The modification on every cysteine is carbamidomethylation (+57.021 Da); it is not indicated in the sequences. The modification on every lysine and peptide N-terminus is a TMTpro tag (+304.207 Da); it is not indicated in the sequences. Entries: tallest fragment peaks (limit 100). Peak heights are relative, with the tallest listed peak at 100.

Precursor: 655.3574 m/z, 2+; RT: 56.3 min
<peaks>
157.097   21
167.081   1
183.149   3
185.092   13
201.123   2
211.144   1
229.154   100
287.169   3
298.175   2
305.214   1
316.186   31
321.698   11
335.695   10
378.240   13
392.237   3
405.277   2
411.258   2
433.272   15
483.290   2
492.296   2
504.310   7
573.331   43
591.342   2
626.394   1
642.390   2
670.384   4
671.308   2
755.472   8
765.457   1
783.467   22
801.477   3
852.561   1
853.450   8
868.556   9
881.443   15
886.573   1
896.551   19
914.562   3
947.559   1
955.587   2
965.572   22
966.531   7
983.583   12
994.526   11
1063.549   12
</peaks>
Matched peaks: 229.15 y2; 316.19 y3; 433.27 b1; 504.31 b2; 671.31 b3; 881.44 b5; 994.53 b6; 211.14 y2-H2O; 298.18 y3-H2O; 411.26 y4-H2O; 573.33 b3-H3PO4; 670.38 b4-H3PO4; 783.47 b5-H3PO4; 896.55 b6-H3PO4; 983.58 b7-H3PO4; 1063.55 b7-H2O; 405.28 a1; 853.45 a5; 966.53 a6; 157.10 internal-SP-CO; 167.08 internal-SP-H2O; 185.09 internal-SP; 201.12 internal-IS; 305.21 cleaved tag
Proposed sequence: QAS[+79.9663]PLISPL (confidence 99%)
Chemical formula: C50[13C]7H98N11[15N]2O19P
Matched intensity: 77%
Backbone bonds with an ion: 6 of 8
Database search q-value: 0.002
Species: Homo sapiens
Precursor neutral mass: 1308.700 Da
Specificity: one end was not made by the enzyme

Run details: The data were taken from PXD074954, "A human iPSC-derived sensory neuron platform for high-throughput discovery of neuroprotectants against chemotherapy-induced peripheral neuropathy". Origin (species): Homo sapiens. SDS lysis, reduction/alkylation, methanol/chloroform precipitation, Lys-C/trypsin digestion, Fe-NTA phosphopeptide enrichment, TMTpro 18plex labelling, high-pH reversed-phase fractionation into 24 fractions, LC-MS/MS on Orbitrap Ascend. The sample: run type: fraction series; extract: Fe-NTA phosphopeptide enrichment; fraction: 16. Digestion of the proteins employed trypsin. Tandem mass spectra were obtained on Orbitrap Ascend by means of HCD fragmentation.